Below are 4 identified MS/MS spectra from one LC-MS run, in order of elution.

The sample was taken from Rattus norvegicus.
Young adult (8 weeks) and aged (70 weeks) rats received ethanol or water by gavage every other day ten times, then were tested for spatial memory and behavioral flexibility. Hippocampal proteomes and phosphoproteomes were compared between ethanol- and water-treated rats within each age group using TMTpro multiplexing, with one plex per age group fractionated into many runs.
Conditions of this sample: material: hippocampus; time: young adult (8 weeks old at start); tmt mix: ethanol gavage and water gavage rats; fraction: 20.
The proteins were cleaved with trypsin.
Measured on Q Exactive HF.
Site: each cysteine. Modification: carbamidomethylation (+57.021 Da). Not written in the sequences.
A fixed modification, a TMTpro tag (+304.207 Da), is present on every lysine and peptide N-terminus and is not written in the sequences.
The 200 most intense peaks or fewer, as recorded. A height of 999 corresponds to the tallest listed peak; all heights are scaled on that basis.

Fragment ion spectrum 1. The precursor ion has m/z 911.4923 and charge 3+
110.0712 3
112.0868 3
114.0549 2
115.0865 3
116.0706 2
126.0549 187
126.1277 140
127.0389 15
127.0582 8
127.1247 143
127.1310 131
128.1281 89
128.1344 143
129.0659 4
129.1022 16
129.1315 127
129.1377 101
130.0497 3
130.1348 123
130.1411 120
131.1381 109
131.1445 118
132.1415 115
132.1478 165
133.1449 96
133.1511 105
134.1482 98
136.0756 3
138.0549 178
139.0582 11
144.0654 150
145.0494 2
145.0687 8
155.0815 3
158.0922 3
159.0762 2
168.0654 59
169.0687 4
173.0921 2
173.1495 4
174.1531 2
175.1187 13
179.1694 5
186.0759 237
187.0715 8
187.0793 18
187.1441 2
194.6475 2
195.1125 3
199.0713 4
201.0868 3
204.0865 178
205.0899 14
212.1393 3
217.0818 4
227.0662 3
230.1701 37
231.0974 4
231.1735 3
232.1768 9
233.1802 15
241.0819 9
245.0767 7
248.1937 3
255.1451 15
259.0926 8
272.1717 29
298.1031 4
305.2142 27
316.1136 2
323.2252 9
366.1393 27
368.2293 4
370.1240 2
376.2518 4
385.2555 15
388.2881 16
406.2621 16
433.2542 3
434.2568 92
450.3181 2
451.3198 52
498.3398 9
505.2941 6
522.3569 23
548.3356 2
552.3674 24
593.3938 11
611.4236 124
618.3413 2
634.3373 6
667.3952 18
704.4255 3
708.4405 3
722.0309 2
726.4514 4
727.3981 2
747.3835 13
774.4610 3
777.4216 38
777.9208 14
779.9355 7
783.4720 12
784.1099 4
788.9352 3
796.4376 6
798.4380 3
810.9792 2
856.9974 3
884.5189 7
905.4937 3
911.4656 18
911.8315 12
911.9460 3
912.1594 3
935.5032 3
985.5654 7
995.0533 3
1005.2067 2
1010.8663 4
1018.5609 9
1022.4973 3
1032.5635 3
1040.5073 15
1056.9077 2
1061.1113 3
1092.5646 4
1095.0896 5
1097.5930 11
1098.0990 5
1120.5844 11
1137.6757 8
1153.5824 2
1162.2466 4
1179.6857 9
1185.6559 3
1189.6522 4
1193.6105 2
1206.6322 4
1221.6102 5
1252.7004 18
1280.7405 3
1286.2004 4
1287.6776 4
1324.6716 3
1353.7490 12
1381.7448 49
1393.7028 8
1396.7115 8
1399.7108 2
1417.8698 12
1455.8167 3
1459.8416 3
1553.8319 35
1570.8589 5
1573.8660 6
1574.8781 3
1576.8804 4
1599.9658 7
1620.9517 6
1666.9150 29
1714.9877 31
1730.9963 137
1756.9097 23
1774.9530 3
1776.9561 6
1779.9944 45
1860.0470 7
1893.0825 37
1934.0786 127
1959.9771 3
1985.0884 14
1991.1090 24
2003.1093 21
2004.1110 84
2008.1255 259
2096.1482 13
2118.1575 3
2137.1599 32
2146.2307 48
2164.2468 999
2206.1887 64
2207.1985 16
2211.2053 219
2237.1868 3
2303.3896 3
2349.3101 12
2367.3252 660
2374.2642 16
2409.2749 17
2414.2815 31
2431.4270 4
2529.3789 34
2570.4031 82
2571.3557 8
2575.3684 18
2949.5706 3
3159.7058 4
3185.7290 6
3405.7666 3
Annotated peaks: 112.0868: Imm-R-NH3; 126.1277: tag reporter; 127.1247: tag reporter; 127.1310: tag reporter; 128.1281: tag reporter; 128.1344: tag reporter; 129.1315: tag reporter; 129.1377: tag reporter; 130.1348: tag reporter; 130.1411: tag reporter; 131.1381: tag reporter; 131.1445: tag reporter; 132.1415: tag reporter; 132.1478: tag reporter; 133.1449: tag reporter; 133.1511: tag reporter; 134.1482: tag reporter; 138.0549: ox HexNAc fragment; 139.0582: ox HexNAc fragment M+1; 144.0654: ox HexNAc fragment; 145.0687: ox HexNAc fragment M+1; 159.0762: TG internal; 168.0654: ox HexNAc-2H2O; 169.0687: ox HexNAc-2H2O M+1; 175.1187: y1; 186.0759: ox HexNAc-H2O; 187.0793: ox HexNAc-H2O M+1; 199.0713: SE-H2O internal; 204.0865: ox HexNAc; 205.0899: ox HexNAc M+1; 217.0818: SE internal; 255.1451: y2-NH3; 272.1717: y2; 305.2142: tag ion; 366.1393: ox HexHexNAc; 385.2555: y3; 406.2621: a1; 434.2568: b1; 611.4236: y5; 747.3835: b4; 777.4216: b9^2+; 777.9208: b9^2+ M+1; 783.4720: y7; 1417.8698: y10; 1553.8319: b9; 1666.9150: b10; 1730.9963: y13; 1779.9944: b11; 1893.0825: b12; 2164.2468: Y0; 2367.3252: Y1
Proposed peptide: EPSEKTTGDIILPR, carrying O-linked sugar of composition HexNAc2Hex1 (+568.212 Da) at an undetermined site (fairly confident, 90%)

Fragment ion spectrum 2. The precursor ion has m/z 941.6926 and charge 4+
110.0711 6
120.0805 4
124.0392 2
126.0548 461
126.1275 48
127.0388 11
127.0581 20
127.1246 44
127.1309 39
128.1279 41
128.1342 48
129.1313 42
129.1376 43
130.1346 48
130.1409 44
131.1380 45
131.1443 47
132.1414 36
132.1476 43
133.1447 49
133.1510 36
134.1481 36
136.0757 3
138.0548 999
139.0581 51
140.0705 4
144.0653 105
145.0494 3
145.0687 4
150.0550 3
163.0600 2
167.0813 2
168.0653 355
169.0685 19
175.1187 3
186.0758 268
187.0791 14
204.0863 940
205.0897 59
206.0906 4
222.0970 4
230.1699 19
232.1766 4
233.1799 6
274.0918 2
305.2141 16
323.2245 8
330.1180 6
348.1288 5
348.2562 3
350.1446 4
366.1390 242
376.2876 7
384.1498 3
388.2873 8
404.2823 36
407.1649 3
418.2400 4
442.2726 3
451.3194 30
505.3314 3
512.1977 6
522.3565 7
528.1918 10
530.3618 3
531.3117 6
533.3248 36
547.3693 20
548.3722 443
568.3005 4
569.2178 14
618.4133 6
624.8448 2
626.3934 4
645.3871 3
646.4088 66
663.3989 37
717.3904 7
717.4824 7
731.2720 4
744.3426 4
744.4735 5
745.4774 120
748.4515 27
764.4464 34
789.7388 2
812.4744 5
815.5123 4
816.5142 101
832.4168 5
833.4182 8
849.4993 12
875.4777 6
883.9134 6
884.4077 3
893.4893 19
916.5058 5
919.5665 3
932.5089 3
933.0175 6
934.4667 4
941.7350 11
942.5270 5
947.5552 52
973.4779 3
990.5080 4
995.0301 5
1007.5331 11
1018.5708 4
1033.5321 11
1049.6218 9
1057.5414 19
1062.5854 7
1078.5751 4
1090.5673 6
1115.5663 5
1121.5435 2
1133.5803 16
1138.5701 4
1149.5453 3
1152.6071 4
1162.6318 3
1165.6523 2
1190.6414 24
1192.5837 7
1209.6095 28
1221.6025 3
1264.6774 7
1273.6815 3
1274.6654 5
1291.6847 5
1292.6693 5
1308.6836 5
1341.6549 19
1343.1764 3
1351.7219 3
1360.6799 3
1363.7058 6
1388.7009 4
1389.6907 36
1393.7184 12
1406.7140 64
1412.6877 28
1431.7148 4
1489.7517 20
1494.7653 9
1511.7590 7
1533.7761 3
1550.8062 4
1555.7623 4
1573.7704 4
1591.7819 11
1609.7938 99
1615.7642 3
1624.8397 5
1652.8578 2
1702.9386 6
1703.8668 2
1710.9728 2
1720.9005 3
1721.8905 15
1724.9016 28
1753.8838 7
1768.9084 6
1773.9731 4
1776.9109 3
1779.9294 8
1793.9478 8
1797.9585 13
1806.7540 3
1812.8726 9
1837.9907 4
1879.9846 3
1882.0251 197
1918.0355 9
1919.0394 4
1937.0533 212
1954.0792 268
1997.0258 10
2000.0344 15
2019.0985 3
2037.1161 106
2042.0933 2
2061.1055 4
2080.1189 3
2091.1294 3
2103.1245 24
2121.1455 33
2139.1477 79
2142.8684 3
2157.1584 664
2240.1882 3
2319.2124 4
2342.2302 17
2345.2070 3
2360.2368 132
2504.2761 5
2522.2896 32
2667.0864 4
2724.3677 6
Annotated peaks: 126.1275: tag reporter; 127.1246: tag reporter; 127.1309: tag reporter; 128.1279: tag reporter; 128.1342: tag reporter; 129.1313: tag reporter; 129.1376: tag reporter; 130.1346: tag reporter; 130.1409: tag reporter; 131.1380: tag reporter; 131.1443: tag reporter; 132.1414: tag reporter; 132.1476: tag reporter; 133.1447: tag reporter; 133.1510: tag reporter; 134.1481: tag reporter; 138.0548: ox HexNAc fragment; 139.0581: ox HexNAc fragment M+1; 144.0653: ox HexNAc fragment; 145.0687: ox HexNAc fragment M+1; 168.0653: ox HexNAc-2H2O; 169.0685: ox HexNAc-2H2O M+1; 186.0758: ox HexNAc-H2O; 187.0791: ox HexNAc-H2O M+1; 204.0863: ox HexNAc; 205.0897: ox HexNAc M+1; 206.0906: ox HexNAc M+2; 305.2141: tag ion; 366.1390: ox HexHexNAc; 404.2823: b1; 451.3194: y1; 530.3618: y2-H2O; 533.3248: b2; 548.3722: y2; 645.3871: y3-H2O; 646.4088: b3; 663.3989: y3; 717.4824: a4; 745.4774: b4; 764.4464: y4; 816.5142: b5; 893.4893: y5; 947.5552: b6; 1007.5331: y6; 1190.6414: b8; 1209.6095: y8; 1389.6907: b10-NH3; 1406.7140: b10; 1954.0792: Y0; 2157.1584: Y1; 2360.2368: Y2; 2522.2896: Y3
Proposed peptide: VELVAMNETDPK plus an N-glycan near 1810 Da; its composition is open (fairly confident, 90%)

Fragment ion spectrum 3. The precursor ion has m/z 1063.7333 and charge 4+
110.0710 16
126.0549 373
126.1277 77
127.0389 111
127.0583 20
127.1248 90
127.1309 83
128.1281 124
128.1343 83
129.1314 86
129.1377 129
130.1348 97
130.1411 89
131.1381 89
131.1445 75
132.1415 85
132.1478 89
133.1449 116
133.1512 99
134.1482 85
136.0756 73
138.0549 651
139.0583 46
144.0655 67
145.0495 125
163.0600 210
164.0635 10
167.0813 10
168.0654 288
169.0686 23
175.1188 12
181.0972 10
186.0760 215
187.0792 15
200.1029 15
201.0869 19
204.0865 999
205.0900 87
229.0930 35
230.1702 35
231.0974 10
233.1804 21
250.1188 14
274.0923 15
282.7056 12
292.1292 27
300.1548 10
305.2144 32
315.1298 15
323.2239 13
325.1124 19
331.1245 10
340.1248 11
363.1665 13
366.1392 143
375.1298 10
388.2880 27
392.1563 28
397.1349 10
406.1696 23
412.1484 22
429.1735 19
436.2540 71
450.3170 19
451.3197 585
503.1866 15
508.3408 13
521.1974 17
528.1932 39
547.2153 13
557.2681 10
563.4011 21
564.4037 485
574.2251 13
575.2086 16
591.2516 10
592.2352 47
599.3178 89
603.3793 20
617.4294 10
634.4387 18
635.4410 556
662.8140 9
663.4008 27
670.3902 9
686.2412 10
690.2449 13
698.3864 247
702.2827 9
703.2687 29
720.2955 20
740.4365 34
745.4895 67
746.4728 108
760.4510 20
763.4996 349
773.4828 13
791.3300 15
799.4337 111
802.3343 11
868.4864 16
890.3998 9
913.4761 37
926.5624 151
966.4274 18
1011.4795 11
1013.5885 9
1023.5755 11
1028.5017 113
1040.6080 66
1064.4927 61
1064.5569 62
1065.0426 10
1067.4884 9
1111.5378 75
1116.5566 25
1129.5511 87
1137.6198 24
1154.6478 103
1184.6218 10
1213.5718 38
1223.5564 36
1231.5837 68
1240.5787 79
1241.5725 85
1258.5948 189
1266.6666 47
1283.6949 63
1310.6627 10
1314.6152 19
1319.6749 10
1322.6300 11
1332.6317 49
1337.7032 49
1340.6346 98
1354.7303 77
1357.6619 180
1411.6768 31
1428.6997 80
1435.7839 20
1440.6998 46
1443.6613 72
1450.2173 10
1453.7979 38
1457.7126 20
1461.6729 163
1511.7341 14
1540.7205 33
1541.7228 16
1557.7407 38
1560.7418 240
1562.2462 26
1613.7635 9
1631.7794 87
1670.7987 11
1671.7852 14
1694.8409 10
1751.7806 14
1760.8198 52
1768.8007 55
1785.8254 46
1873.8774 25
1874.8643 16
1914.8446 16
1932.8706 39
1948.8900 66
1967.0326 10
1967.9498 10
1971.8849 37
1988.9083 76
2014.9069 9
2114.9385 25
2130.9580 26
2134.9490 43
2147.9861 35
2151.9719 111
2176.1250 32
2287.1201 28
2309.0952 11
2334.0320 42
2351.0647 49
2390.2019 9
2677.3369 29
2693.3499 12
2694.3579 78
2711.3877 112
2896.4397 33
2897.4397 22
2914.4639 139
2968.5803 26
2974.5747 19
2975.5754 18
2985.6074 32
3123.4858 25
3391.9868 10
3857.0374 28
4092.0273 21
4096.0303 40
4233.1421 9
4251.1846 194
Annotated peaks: 126.1277: tag reporter; 127.1248: tag reporter; 127.1309: tag reporter; 128.1281: tag reporter; 128.1343: tag reporter; 129.1314: tag reporter; 129.1377: tag reporter; 130.1348: tag reporter; 130.1411: tag reporter; 131.1381: tag reporter; 131.1445: tag reporter; 132.1415: tag reporter; 132.1478: tag reporter; 133.1449: tag reporter; 133.1512: tag reporter; 134.1482: tag reporter; 136.0756: Imm-Y; 138.0549: ox HexNAc fragment; 139.0583: ox HexNAc fragment M+1; 144.0655: ox HexNAc fragment; 168.0654: ox HexNAc-2H2O; 169.0686: ox HexNAc-2H2O M+1; 186.0760: ox HexNAc-H2O; 187.0792: ox HexNAc-H2O M+1; 200.1029: QA internal; 201.0869: AE internal; 204.0865: ox HexNAc; 205.0900: ox HexNAc M+1; 229.0930: NN internal; 231.0974: TE internal; 292.1292: YQ internal; 300.1548: EVA internal; 305.2144: tag ion; 315.1298: AEN internal; 331.1245: TND internal; 363.1665: YQA internal; 366.1392: ox HexHexNAc; 392.1563: NNY internal; 406.1696: NYQ internal; 429.1735: AENN internal; 436.2540: b1; 451.3197: y1; 521.1974: ENNY internal; 528.1932: ox Hex2HexNAc; 564.4037: y2; 599.3178: b2; 617.4294: y3-H2O; 635.4410: y3; 698.3864: b3; 745.4895: y4-H2O; 746.4728: y4-NH3; 763.4996: y4; 799.4337: b4; 913.4761: b5; 926.5624: y5; 1028.5017: b6; 1040.6080: y6; 1111.5378: b7-H2O; 1129.5511: b7; 1137.6198: y7-NH3; 1154.6478: y7; 1240.5787: b8-H2O; 1241.5725: b8-NH3; 1258.5948: b8; 1266.6666: y8-NH3; 1283.6949: y8; 1337.7032: y9-NH3; 1340.6346: b9-NH3; 1354.7303: y9; 1357.6619: b9; 1411.6768: b10-NH3; 1428.6997: b10; 1435.7839: y10-H2O; 1453.7979: y10; 1540.7205: b11-NH3; 1541.7228: b11-NH3 M+1; 1557.7407: b11; 1768.8007: b13-NH3; 1785.8254: b13; 1948.8900: b14; 2130.9580: b16-NH3; 2147.9861: b16; 2711.3877: Y0; 2914.4639: Y1
Proposed peptide: MYVTN(HexNAc2Hex7)DTEVAENNYQALK (fairly confident, 90%)
Chemical formula: C164[13C]14H285N27[15N]4O84S | Mass error: -0.3 ppm

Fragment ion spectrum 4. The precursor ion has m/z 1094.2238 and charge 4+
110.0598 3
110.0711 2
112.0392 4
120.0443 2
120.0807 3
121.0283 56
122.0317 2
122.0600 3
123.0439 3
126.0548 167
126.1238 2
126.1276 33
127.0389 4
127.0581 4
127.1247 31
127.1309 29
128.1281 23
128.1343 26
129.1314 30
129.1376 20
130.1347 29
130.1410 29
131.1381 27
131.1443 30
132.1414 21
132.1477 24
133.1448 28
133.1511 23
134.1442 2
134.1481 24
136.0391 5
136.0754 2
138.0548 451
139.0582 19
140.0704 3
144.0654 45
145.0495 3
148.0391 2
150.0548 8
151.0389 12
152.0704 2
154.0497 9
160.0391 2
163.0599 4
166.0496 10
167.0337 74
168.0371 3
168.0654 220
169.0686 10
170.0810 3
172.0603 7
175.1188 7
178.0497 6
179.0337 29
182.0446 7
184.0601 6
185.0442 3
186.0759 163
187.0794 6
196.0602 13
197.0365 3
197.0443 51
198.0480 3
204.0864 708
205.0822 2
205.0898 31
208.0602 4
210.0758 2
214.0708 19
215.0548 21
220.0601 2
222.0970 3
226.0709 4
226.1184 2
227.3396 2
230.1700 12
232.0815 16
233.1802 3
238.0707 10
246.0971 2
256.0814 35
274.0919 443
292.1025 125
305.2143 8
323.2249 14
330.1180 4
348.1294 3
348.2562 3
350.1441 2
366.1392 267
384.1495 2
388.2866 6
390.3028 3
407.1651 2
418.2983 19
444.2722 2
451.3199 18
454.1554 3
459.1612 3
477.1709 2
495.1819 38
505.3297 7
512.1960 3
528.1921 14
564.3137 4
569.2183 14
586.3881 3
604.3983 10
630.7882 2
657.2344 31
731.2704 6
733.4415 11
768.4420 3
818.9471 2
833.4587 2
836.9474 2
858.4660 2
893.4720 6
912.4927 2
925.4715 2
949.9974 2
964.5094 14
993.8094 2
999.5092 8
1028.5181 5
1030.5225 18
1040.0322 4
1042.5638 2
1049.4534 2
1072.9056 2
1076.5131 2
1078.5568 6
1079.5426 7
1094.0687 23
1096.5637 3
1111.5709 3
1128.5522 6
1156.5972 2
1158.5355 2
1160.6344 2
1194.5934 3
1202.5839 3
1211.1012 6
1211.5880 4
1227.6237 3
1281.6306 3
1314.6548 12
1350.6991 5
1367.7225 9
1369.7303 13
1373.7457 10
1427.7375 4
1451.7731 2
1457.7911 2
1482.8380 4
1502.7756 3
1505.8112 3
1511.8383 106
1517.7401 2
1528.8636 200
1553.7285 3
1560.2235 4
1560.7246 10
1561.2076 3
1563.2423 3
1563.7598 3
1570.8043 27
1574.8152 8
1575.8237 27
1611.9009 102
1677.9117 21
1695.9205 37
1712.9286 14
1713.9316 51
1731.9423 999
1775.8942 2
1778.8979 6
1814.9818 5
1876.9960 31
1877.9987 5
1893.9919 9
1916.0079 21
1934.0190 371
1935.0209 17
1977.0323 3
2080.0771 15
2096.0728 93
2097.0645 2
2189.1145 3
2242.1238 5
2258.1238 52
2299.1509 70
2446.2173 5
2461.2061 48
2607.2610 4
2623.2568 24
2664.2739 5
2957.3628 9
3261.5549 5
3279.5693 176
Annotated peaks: 126.1238: tag reporter; 126.1276: tag reporter; 127.1247: tag reporter; 127.1309: tag reporter; 128.1281: tag reporter; 128.1343: tag reporter; 129.1314: tag reporter; 129.1376: tag reporter; 130.1347: tag reporter; 130.1410: tag reporter; 131.1381: tag reporter; 131.1443: tag reporter; 132.1414: tag reporter; 132.1477: tag reporter; 133.1448: tag reporter; 133.1511: tag reporter; 134.1442: tag reporter; 134.1481: tag reporter; 138.0548: ox HexNAc fragment; 139.0582: ox HexNAc fragment M+1; 144.0654: ox HexNAc fragment; 168.0654: ox HexNAc-2H2O; 169.0686: ox HexNAc-2H2O M+1; 186.0759: ox HexNAc-H2O; 187.0794: ox HexNAc-H2O M+1; 204.0864: ox HexNAc; 205.0898: ox HexNAc M+1; 274.0919: ox NeuAc-H2O; 292.1025: ox NeuAc; 305.2143: tag ion; 366.1392: ox HexHexNAc; 418.2983: b1; 451.3199: y1; 528.1921: ox Hex2HexNAc; 657.2344: ox HexHexNAcNeuAc; 733.4415: b4; 964.5094: b6; 1528.8636: Y0; 1731.9423: Y1
Proposed peptide: LSVECANK plus an N-glycan near 2845 Da; its composition is open (fairly confident, 90%)